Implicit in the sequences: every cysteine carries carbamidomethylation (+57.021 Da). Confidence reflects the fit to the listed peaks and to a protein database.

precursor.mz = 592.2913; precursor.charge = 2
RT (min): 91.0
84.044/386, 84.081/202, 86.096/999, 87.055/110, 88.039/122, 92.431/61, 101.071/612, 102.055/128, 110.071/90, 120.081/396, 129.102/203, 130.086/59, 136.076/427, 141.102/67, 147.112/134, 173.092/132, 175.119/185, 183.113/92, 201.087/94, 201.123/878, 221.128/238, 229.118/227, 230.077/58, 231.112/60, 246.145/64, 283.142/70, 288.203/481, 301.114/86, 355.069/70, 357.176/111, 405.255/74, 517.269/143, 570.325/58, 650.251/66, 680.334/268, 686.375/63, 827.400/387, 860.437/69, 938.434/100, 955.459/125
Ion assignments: [(86.096, "imm(L/I)"), (201.123, "a2"), (101.071, "imm(Q)"), (288.203, "y2"), (136.076, "imm(Y)"), (120.081, "imm(F)"), (827.400, "y6"), (84.044, "imm(Q-NH3)"), (680.334, "y5"), (229.118, "b2"), (175.119, "y1"), (517.269, "y4"), (955.459, "y7"), (88.039, "a1"), (357.176, "b3"), (87.055, "imm(N)"), (938.434, "y7-NH3"), (230.077, "int ND")]
First choice: DLQFYNDLR
ID confidence: 99%
Mods: none
Elemental formula: C53H78N14O17
Calculated monoisotopic mass: 1182.5669 Da
Precursor error: +0.9 ppm
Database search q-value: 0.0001

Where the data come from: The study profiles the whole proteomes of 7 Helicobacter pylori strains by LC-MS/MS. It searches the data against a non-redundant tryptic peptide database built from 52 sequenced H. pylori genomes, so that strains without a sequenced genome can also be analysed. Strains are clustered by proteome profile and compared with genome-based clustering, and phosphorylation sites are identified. Conditions of this sample: organism: Helicobacter pylori. Proteolytic enzyme: trypsin.